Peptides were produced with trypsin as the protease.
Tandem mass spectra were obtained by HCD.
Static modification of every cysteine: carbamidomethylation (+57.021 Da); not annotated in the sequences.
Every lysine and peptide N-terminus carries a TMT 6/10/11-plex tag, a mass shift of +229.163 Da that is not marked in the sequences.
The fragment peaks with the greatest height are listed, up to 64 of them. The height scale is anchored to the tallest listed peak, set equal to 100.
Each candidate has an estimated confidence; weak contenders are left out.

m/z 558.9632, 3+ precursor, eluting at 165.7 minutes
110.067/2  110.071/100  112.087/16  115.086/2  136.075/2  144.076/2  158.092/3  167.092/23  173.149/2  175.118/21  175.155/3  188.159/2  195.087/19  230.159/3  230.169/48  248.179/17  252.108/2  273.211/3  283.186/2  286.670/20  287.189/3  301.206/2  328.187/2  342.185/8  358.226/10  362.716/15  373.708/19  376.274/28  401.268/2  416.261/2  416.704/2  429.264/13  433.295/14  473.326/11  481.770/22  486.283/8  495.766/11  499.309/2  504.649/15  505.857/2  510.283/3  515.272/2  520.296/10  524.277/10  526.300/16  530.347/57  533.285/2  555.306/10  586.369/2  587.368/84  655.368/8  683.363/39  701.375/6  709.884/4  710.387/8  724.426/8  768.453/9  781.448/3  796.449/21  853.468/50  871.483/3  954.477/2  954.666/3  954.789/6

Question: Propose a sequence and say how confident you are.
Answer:
1) GAAGS[+79.9663]QLGHGPGK (confident)

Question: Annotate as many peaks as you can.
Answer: 376.274 y1 +K; 433.295 y2 +G; 530.347 y3 +P; 587.368 y4 +G; 724.426 y5 +H; 362.716 y5++; 781.448 y6 +G; 287.189 b1 +G; 358.226 b2 +A; 429.264 b3 +A; 486.283 b4 +G; 555.306 b5-H3PO4; 683.363 b6-H3PO4; 796.449 b7-H3PO4; 853.468 b8-H3PO4; 495.766 b9-H3PO4++; 524.277 b10-H3PO4++; 401.268 a3; 526.300 prec-H3PO4+++; 167.092 int. GH-CO; 195.087 int. GH; 252.108 int. GHG; 110.071 imm H; 230.169 tag ion

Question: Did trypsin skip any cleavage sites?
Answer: None.